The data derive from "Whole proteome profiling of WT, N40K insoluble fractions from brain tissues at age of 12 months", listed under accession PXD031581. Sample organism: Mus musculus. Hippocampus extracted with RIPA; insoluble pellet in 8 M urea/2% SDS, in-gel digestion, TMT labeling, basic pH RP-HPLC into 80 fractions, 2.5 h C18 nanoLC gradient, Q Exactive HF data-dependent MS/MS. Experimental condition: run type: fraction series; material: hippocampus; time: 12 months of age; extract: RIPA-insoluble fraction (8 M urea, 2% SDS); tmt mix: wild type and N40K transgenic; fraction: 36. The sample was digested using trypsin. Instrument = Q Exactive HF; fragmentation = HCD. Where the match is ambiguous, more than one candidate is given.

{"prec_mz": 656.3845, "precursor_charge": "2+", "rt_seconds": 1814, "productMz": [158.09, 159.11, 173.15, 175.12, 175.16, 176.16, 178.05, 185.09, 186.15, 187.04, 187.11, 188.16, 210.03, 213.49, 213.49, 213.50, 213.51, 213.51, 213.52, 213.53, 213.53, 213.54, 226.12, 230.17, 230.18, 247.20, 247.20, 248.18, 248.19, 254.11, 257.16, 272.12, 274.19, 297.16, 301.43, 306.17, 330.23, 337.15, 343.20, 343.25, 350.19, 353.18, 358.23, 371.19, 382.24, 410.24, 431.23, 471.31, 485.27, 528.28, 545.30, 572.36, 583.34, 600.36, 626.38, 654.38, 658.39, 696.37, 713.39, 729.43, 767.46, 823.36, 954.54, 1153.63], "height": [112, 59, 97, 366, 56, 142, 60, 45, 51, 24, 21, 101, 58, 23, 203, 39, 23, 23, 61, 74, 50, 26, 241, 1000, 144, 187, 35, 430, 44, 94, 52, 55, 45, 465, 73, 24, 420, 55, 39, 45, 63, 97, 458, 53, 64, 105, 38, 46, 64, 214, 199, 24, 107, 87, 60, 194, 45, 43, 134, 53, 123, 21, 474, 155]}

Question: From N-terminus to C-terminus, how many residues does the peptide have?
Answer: Residue count: 10.

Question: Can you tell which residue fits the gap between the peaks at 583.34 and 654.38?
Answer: Between the peaks lies a gap of 71.04, matching alanine (A), for which the residue mass is 71.04.

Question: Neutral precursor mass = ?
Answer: The m/z less the proton mass (1.00728), all multiplied by 2, is 1310.754 Da.

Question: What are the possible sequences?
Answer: (+229.16)-QPQAIPSSVR (confidence 99%)

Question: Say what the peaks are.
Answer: 230.17 [tag ion] | 954.54 [y9+] | 297.16 [internal PQA] | 358.23 [b1+] | 330.23 [a1+] | 175.12 [y1+] | 528.28 [y5-NH3+] | 545.30 [y5+] | 654.38 [b4+] | 767.46 [b5+] | 158.09 [y1-NH3+] | 583.34 [b3+] | 410.24 [internal PQAI] | 254.11 [internal PSS-H2O] | 626.38 [a4+] | 272.12 [internal PSS] | 729.43 [y7+] | 371.19 [internal PSSV] | 257.16 [y2-NH3+] | 658.39 [y6+] | 274.19 [y2+] | 431.23 [y4-NH3+]

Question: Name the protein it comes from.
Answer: Transcription factor HIVEP2 (Hivep2, Q3UHF7), residues 504 to 513.

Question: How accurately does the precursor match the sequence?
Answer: Expected m/z 656.3827; deviation +2.7 ppm.

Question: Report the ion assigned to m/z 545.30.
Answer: The ion y5+ accounts for m/z 545.30: the last 5 residues (PSSVR), charge 1+.

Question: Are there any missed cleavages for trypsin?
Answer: None.